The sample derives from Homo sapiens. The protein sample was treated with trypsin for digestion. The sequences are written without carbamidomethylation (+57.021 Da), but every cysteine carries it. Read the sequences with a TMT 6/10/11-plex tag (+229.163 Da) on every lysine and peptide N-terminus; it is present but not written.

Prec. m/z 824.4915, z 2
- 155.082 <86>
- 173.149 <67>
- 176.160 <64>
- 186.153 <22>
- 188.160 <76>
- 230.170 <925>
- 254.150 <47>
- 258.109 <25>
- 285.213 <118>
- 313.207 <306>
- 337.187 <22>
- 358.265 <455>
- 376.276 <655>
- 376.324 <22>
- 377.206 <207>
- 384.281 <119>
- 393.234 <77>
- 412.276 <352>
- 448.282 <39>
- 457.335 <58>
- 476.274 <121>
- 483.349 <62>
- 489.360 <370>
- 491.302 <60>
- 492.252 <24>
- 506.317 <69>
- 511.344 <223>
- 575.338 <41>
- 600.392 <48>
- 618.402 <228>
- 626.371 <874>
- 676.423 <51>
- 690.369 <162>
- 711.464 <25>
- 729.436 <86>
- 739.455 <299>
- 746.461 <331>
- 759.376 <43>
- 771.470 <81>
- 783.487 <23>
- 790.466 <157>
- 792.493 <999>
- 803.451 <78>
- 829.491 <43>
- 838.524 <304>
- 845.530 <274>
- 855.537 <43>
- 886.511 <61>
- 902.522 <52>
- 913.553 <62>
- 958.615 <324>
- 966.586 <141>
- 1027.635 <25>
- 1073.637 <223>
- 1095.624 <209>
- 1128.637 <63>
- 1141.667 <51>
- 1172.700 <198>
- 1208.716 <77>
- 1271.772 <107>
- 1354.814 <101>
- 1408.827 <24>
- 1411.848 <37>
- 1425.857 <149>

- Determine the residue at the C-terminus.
  The residue is lysine (K).

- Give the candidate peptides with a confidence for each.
  M(+15.99)VVDIVQELK (prob. 99%)

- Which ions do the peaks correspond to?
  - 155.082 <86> n/a
- 173.149 <67> n/a
- 176.160 <64> n/a
- 186.153 <22> n/a
- 188.160 <76> n/a
- 230.170 <925> intact tag
- 254.150 <47> n/a
- 258.109 <25> n/a
- 285.213 <118> n/a
- 313.207 <306> n/a
- 337.187 <22> n/a
- 358.265 <455> y1-H2O
- 376.276 <655> y1
- 376.324 <22> n/a
- 377.206 <207> b1
- 384.281 <119> n/a
- 393.234 <77> n/a
- 412.276 <352> b2-CH4SO
- 448.282 <39> a2
- 457.335 <58> n/a
- 476.274 <121> b2
- 483.349 <62> n/a
- 489.360 <370> y2
- 491.302 <60> n/a
- 492.252 <24> n/a
- 506.317 <69> n/a
- 511.344 <223> b3-CH4SO
- 575.338 <41> b3
- 600.392 <48> y3-H2O
- 618.402 <228> y3
- 626.371 <874> b4-CH4SO
- 676.423 <51> n/a
- 690.369 <162> b4
- 711.464 <25> n/a
- 729.436 <86> y4-NH3
- 739.455 <299> b5-CH4SO
- 746.461 <331> y4
- 759.376 <43> n/a
- 771.470 <81> n/a
- 783.487 <23> n/a
- 790.466 <157> n/a
- 792.493 <999> p-CH4SO++
- 803.451 <78> b5
- 829.491 <43> n/a
- 838.524 <304> b6-CH4SO
- 845.530 <274> y5
- 855.537 <43> n/a
- 886.511 <61> n/a
- 902.522 <52> b6
- 913.553 <62> n/a
- 958.615 <324> y6
- 966.586 <141> b7-CH4SO
- 1027.635 <25> n/a
- 1073.637 <223> y7
- 1095.624 <209> b8-CH4SO
- 1128.637 <63> n/a
- 1141.667 <51> n/a
- 1172.700 <198> y8
- 1208.716 <77> b9-CH4SO
- 1271.772 <107> y9
- 1354.814 <101> n/a
- 1408.827 <24> n/a
- 1411.848 <37> n/a
- 1425.857 <149> n/a